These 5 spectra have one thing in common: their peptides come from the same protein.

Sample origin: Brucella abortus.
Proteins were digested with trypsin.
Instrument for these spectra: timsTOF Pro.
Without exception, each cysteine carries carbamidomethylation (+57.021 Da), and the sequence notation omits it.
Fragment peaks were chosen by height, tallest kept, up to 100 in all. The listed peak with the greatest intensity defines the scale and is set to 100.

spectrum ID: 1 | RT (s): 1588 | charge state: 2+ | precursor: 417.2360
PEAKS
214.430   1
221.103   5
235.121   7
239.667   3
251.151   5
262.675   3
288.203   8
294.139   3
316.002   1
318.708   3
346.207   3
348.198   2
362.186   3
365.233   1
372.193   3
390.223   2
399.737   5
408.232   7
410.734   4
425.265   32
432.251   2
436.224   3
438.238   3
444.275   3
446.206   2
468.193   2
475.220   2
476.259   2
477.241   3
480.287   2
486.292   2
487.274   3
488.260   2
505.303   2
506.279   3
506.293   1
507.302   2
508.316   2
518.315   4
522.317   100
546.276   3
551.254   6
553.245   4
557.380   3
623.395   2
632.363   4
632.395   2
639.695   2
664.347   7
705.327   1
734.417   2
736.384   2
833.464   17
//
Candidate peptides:
1. [Gln->pyro-Glu]-QSLPHLR [0.85]
2. something else [0.15]
Assigned peaks:
- 288.203: y2
- 425.265: y3
- 522.317: y4
- 546.276: b5
- 294.139: b3-H2O
- 408.232: precursor-H2O 2+
- 833.464: precursor
- 235.121: internal PH
- 251.151: internal HL

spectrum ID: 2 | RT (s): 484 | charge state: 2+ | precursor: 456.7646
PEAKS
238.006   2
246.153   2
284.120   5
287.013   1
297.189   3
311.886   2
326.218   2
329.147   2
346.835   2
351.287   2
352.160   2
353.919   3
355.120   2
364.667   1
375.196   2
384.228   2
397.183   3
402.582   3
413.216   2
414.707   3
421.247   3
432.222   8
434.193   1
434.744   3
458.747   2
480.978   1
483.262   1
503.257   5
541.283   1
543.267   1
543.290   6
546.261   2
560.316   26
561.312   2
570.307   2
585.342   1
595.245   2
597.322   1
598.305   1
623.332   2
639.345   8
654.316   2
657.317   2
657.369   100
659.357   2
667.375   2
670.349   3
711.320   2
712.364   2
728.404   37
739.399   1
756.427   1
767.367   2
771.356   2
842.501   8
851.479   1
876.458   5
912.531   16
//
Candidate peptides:
1. ALAPKGEAR [0.99]
Assigned peaks:
- 246.153: y2
- 375.196: y3
- 432.222: y4
- 560.316: y5
- 657.369: y6
- 728.404: y7
- 421.247: y8 2+
- 667.375: b7
- 543.290: y5-NH3
- 639.345: y6-H2O

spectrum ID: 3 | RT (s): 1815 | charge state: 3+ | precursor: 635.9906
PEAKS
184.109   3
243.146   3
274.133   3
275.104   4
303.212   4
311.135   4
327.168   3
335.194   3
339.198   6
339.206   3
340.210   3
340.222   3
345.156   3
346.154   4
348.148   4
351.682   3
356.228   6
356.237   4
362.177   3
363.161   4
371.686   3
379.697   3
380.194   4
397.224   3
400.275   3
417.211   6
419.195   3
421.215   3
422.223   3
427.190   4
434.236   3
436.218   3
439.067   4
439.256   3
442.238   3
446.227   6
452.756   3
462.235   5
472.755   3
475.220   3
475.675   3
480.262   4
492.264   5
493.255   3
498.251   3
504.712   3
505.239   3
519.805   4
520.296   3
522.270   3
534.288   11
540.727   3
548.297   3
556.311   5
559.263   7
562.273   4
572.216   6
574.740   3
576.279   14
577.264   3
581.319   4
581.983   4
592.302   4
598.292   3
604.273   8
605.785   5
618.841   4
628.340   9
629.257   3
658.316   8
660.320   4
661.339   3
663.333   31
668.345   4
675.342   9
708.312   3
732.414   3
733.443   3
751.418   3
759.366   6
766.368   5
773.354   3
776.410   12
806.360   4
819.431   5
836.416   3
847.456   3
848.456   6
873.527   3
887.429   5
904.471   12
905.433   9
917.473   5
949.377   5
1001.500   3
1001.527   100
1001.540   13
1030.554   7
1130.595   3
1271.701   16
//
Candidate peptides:
1. QYAVNVTEPGAIEAQSTK [0.99]
Assigned peaks:
- 335.194: y3
- 534.288: y5
- 663.333: y6
- 776.410: y7
- 847.456: y8
- 904.471: y9
- 1001.527: y10
- 363.161: b3
- 462.235: b4
- 576.279: b5
- 675.342: b6
- 905.433: b8
- 446.227: y4-NH3
- 380.194: y7-NH3 2+
- 492.264: y10-H2O 2+
- 275.104: b2-NH3
- 345.156: b3-H2O
- 658.316: b6-NH3
- 759.366: b7-NH3
- 887.429: b8-H2O

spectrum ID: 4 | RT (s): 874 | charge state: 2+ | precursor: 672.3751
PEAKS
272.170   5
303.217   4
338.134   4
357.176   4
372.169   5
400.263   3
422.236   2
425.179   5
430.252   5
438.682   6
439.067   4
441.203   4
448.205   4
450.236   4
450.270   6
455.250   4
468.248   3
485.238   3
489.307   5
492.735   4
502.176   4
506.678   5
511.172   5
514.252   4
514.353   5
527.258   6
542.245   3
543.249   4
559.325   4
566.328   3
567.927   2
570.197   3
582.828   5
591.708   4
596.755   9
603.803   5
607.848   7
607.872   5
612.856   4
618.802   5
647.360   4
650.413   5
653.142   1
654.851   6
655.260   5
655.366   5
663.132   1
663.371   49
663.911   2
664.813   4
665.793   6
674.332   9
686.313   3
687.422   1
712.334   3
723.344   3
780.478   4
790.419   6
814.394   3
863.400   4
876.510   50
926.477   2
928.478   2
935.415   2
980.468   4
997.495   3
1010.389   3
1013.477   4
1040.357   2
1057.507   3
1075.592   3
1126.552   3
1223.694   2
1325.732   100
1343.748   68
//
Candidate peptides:
1. EPLQPEHIKPR [0.99]
Assigned peaks:
- 272.170: y2
- 400.263: y3
- 650.413: y5
- 876.510: y7
- 559.325: y9 2+
- 607.848: y10 2+
- 468.248: b4
- 450.236: b4-H2O
- 926.477: b8-H2O
- 663.371: precursor-H2O 2+

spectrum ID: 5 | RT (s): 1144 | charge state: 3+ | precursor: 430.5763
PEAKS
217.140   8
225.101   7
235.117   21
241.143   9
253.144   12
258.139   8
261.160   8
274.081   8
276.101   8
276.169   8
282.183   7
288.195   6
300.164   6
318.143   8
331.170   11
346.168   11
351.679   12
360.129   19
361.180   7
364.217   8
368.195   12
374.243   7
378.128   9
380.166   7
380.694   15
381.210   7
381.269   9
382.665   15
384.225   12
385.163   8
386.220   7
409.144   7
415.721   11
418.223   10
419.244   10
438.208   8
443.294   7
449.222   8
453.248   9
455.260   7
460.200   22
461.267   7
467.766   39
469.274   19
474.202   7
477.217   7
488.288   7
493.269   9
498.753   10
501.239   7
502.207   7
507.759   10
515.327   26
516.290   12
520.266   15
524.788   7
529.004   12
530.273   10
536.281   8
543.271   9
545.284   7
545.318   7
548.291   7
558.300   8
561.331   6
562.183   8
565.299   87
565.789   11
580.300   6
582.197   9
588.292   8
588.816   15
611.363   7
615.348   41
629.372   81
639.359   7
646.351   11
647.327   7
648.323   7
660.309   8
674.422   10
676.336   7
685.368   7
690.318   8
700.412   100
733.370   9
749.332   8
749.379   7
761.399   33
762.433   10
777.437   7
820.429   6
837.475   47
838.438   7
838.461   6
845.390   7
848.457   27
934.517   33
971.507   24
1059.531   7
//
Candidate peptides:
1. IGANPHANGGLLR [0.99]
Assigned peaks:
- 515.327: y5
- 629.372: y6
- 700.412: y7
- 837.475: y8
- 419.244: y8 2+
- 934.517: y9
- 467.766: y9 2+
- 524.788: y10 2+
- 588.816: y12 2+
- 453.248: b5
- 331.170: b7 2+
- 558.300: b12 2+
- 820.429: y8-NH3
- 580.300: y12-NH3 2+
- 380.166: internal HANG

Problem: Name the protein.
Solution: Probable phosphoketolase (BAB2_0836, Q2YK44).

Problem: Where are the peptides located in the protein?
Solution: EPLQPEHIKPR (40-50), ALAPKGEAR (348-356), IGANPHANGGLLR (357-369), QYAVNVTEPGAIEAQSTK (379-396), QSLPHLR (642-648).

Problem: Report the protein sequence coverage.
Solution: 58 of 789 residues (7%).